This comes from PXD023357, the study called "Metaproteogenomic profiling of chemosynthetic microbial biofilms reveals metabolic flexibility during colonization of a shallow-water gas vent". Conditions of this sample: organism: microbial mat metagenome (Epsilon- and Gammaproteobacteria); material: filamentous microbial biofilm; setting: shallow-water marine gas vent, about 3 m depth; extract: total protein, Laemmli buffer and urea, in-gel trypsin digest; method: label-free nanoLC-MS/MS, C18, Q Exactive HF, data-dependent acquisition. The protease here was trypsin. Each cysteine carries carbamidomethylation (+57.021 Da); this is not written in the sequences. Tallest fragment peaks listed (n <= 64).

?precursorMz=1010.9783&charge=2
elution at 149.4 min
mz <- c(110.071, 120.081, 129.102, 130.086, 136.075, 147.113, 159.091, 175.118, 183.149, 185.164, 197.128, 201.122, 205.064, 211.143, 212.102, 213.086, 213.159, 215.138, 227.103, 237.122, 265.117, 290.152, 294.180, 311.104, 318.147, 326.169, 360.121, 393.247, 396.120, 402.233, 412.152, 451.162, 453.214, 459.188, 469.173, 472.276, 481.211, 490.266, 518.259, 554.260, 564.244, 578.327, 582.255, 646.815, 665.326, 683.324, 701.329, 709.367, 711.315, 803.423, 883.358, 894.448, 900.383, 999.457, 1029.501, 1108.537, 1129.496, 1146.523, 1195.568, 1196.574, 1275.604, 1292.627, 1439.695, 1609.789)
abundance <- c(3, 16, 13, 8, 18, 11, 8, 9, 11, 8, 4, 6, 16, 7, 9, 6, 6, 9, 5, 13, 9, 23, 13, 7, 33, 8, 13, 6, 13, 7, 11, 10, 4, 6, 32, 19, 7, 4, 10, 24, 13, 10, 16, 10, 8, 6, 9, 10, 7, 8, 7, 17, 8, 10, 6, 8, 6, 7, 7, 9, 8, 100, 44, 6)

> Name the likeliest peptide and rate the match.
1. TYM[Oxidation]GIFPSVDNAMNAVFK - 99%

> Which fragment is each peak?
y1 = 147.113, y2 = 294.180, y3 = 393.247, y5 = 578.327, y6 = 709.367, y8 = 894.448, y10 = 1108.537, y11 = 1195.568, y12 = 1292.627, y12²⁺ = 646.815, y13 = 1439.695, y15 = 1609.789, b2 = 265.117, b3 = 412.152, b4 = 469.173, b5 = 582.255, y1-H2O = 129.102, y1-NH3 = 130.086, y12-NH3 = 1275.604, b4-H2O = 451.162, b5-CH4SO = 518.259, b5-H2O = 564.244, b6-CH4SO = 665.326, b6-H2O = 711.315, a2 = 237.122, a5 = 554.260, int M[Oxidation]G = 205.064, int YM[Oxidation] = 311.104, int M[Oxidation]GI = 318.147, int YM[Oxidation]GI = 481.211, imm F = 120.081, imm Y = 136.075, y11+i = 1196.574